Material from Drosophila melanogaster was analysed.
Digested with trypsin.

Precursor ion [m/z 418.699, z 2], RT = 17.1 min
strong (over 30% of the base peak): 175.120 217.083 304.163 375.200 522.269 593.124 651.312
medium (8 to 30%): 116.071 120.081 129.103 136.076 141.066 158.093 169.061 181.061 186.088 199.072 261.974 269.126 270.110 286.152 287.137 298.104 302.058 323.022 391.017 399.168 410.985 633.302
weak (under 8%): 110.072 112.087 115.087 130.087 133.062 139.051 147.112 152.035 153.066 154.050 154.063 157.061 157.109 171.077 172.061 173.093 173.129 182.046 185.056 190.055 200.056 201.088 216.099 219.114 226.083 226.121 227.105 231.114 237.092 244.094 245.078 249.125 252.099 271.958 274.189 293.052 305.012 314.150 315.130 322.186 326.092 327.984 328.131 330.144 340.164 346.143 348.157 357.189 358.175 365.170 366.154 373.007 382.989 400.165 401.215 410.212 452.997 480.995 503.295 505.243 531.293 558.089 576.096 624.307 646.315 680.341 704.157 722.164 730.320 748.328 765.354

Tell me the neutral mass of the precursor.
With 1.00728 as the proton mass, (m/z − 1.00728) × 2 = 835.383 Da.

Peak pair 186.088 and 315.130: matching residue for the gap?
A gap of 129.042 fits glutamate (E), residue mass 129.043.

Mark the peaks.
| m/z | ion |
|---|---|
| 175.120 | y1 |
| 304.163 | y2 |
| 375.200 | y3 |
| 522.269 | y4 |
| 651.312 | y5 |
| 765.354 | y6 |
| 186.088 | b2 |
| 315.130 | b3 |
| 157.109 | y1-H2O |
| 286.152 | y2-H2O |
| 357.189 | y3-H2O |
| 358.175 | y3-NH3 |
| 505.243 | y4-NH3 |
| 633.302 | y5-H2O |
| 748.328 | y6-NH3 |
| 169.061 | b2-NH3 |
| 298.104 | b3-NH3 |
| 158.093 | a2 |
| 287.137 | a3 |
| 173.093 | internal AE-CO |
| 201.088 | internal AE |
| 216.099 | internal NE-CO |
| 219.114 | internal FA |
| 226.083 | internal NE-H2O |
| 244.094 | internal NE |
| 330.144 | internal EFA-H2O |
| 348.157 | internal EFA |
| 112.087 | Imm-R-NH3 |
| 120.081 | Imm-F |

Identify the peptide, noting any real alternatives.
ANEFAER
Assignment confidence: secure

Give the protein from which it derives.
Clathrin heavy chain (Chc, P29742), residues 1096 to 1102.